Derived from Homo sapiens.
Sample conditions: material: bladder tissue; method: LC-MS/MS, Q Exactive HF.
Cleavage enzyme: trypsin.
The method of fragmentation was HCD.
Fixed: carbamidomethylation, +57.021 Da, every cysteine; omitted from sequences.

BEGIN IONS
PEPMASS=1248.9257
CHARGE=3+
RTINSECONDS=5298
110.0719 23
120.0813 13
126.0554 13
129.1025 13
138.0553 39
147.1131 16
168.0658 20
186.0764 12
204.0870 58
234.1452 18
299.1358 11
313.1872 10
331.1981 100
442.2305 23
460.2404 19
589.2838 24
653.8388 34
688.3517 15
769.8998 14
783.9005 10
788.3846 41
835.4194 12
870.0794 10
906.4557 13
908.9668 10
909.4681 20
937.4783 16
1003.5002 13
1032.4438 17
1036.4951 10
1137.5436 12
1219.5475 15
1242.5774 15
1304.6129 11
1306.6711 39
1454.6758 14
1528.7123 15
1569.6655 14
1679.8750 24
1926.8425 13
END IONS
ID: [Acetyl]-NGSFWRPPPLNPYLHGMSEEQETEAFVEEPSK (90%)
Error: +9.4 ppm | Share of listed intensity explained: 40% | Cleavages seen: 10 of 31 | Protein match: U2 snRNP-associated SURP motif-containing protein (U2SURP, O15042) | Protein positions: 499-530 | Precursor neutral mass: 3743.755 Da | Residues whose order the peaks leave open: N1-L14, G16-E24
Assigned peaks: y1 +K at 147.1131 | y2 +S at 234.1452 | y3 +P at 331.1981 | y4 +E at 460.2404 | y5 +E at 589.2838 | y6 +V at 688.3517 | y7 +F at 835.4194 | y8 +A at 906.4557 | y17 at 1926.8425 | y18²⁺ +H at 1032.4438 | y1-H2O at 129.1025 | y3-H2O at 313.1872 | y4-H2O at 442.2305 | imm. H at 110.0719 | imm. F at 120.0813